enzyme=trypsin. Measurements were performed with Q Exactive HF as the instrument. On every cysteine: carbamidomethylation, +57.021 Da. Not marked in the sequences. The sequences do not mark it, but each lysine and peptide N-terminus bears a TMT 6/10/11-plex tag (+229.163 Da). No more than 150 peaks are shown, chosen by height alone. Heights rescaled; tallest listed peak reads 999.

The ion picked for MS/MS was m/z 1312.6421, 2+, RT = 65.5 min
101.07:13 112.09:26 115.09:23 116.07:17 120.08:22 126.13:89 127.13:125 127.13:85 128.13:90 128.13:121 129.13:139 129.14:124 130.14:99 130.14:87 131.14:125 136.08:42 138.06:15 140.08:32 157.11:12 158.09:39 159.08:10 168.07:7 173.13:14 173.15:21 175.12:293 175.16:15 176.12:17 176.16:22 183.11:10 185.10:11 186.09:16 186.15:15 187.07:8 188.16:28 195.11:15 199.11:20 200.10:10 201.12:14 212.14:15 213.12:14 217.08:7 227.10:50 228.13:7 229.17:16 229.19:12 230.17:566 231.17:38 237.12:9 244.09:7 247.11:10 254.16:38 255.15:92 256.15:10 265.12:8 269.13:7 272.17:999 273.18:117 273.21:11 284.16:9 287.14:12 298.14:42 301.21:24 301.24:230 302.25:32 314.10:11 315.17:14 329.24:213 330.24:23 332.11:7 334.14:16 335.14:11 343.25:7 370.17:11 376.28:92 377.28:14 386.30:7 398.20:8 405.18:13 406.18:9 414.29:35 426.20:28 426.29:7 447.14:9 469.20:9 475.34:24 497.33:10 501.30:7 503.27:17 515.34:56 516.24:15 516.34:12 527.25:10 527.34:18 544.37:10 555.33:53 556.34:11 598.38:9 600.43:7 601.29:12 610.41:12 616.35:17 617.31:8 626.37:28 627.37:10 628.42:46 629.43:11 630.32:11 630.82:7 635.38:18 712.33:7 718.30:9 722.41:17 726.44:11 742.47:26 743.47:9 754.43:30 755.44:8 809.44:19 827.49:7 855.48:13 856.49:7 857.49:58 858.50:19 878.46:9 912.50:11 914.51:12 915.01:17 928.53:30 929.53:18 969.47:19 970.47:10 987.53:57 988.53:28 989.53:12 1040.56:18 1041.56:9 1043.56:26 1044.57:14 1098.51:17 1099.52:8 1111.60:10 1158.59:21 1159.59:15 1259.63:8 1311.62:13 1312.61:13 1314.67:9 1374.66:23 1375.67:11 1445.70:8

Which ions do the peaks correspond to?
101.07 imm(Q), 112.09 imm(R-17), 120.08 imm(F), 126.13 reporter, 127.13 reporter, 127.13 reporter, 128.13 reporter, 128.13 reporter, 129.13 reporter, 129.14 reporter, 130.14 reporter, 130.14 reporter, 131.14 reporter, 136.08 imm(Y), 157.11 y1-18, 158.09 y1-17, 159.08 int TG, 173.13 int LS-28, 175.12 y1, 176.12 y1 iso1, 183.11 int LS-18, 186.09 int GQ, 199.11 int PE-28, 200.10 int AQ, 201.12 int LS, 227.10 int PE, 230.17 tag ion, 231.17 tag ion iso1, 254.16 y2-18, 255.15 y2-17, 256.15 y2-17 iso1, 269.13 int QTG-18, 272.17 y2, 273.18 y2 iso1, 287.14 int QTG, 298.14 int PEA, 301.24 a1, 302.25 a1 iso1, 314.10 int SDE-18, 329.24 b1, 330.24 b1 iso1, 332.11 int SDE, 370.17 y3-17, 426.20 int PEAQ, 426.29 b2, 447.14 int SDED, 516.24 y4, 527.25 int PEAQT, 527.34 a3, 555.33 b3, 556.34 b3 iso1, 598.38 a4, 626.37 b4, 627.37 b4 iso1, 718.30 y6, 726.44 a5, 754.43 b5, 755.44 b5 iso1, 827.49 a6, 855.48 b6, 856.49 b6 iso1, 912.50 b7, 1040.56 b8, 1041.56 b8 iso1, 1111.60 b9

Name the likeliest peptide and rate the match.
VPEAQTGQASDYGLFLSDEDPR [0.99]

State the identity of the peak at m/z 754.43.
The peak at m/z 754.43 is assigned to b5, which represents the first 5 residues (VPEAQ), charge 1+.

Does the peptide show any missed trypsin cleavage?
No, none.

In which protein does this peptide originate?
Talin-2 (Tln2, Q71LX4), residues 38 to 59.